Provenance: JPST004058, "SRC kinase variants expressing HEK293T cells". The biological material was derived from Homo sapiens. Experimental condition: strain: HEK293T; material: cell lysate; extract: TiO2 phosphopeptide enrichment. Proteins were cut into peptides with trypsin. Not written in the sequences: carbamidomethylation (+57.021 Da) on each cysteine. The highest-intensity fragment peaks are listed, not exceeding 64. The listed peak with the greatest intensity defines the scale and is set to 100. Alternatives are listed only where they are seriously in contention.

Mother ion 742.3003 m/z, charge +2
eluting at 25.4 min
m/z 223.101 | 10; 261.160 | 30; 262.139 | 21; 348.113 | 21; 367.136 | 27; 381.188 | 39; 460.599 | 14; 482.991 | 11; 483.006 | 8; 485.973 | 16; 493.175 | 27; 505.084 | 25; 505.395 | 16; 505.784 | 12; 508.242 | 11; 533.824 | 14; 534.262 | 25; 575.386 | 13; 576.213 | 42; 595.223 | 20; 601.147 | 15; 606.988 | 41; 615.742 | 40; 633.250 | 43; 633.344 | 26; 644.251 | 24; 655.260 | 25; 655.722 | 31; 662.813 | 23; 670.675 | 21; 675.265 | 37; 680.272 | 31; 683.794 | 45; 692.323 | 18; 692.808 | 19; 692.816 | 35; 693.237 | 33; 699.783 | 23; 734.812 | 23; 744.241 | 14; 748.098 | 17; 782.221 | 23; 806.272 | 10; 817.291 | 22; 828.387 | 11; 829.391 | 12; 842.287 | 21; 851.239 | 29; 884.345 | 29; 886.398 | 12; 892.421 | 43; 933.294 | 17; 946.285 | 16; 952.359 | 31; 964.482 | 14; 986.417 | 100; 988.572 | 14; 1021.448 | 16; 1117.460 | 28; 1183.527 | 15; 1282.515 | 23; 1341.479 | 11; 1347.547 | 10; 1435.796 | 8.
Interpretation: HNDMPIY[Phospho]EAADK
Assignment confidence: 90%
PTMs: phosphorylation on Y7; Formula: C60H91N16O24PS; Precursor mass error: +0.7 ppm; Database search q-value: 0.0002
Labelled peaks: 262.139 = y2 | 367.136 = b3 | 576.213 = b9++ | 595.223 = b5 | 986.417 = y8 | 1117.460 = y9